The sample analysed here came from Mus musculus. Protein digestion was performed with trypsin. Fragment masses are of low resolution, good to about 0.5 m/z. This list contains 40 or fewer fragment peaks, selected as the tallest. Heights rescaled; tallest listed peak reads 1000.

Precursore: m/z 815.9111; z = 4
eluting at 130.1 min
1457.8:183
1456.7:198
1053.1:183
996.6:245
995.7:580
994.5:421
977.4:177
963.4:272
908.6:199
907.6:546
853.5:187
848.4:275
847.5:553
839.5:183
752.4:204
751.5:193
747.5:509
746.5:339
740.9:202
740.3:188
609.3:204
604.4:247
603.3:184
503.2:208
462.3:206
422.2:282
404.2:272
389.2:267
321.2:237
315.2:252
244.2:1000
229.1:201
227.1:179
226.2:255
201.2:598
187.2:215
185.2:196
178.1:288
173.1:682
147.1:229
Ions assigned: y1 147.1 | y2 244.2 | y3 315.2 | y4 462.3 | y5 609.3 | y6 746.5 | y7 847.5 | y8 994.5 | y12 1456.7 | b2 201.2 | b8 963.4 | b10++ 603.3 | b12++ 740.3 | b14++ 853.5 | b17++ 995.7 | y2-H2O 226.2 | a2 173.1 | y12 isotope 1457.8
Assignment: VTYDVNRDKLC[+57.0215]DLLVANNYFTHFFAPK [very strong, 99%]
Molecular formula: C150H222N38O42S
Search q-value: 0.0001
Source protein: Inter-alpha-trypsin inhibitor heavy chain H1 (Itih1, Q61702)
Protein positions: 255-281
Species: Mus musculus
Stretches of unproven order: V1-T2, Y3-D8, K9-L10, C11-D12, A16-N17, N18-Y19